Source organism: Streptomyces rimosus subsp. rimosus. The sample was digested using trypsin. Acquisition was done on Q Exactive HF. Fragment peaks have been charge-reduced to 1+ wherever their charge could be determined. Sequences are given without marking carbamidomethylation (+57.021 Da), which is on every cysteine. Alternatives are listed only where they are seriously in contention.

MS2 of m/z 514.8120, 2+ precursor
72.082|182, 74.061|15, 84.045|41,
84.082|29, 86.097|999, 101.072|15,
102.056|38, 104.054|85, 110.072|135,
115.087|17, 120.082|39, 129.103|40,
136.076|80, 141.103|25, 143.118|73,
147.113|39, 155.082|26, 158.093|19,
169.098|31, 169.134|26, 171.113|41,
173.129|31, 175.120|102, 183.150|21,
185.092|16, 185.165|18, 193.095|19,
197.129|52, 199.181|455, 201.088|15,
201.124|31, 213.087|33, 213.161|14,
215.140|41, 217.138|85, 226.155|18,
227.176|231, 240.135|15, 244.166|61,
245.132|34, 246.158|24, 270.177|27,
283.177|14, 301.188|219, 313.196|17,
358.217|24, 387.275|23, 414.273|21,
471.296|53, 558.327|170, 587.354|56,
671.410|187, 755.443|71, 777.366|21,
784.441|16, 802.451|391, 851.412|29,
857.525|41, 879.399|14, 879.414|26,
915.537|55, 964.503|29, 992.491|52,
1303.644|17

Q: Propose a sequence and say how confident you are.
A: LLMLSGIGPK
Certainty: 99%

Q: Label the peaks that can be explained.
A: Imm-K-NH3 (84.08), Imm-L/I (86.10), Imm-M (104.05), y1-H2O (129.10), internal GI-CO (143.12), y1 (147.11), internal GP (155.08), internal GI (171.11), internal LS-CO (173.13), a2 (199.18), internal LS (201.12), internal LM-CO (217.14), y2-H2O (226.16), b2 (227.18), y2 (244.17), internal LM (245.13), y3-H2O (283.18), y3 (301.19), b3 (358.22), y4 (414.27), y7 (671.41), y8-H2O (784.44), y8 (802.45), y9 (915.54)

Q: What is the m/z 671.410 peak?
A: Peak at m/z 671.410, assigned y7: the last 7 residues (LSGIGPK), charge 1+.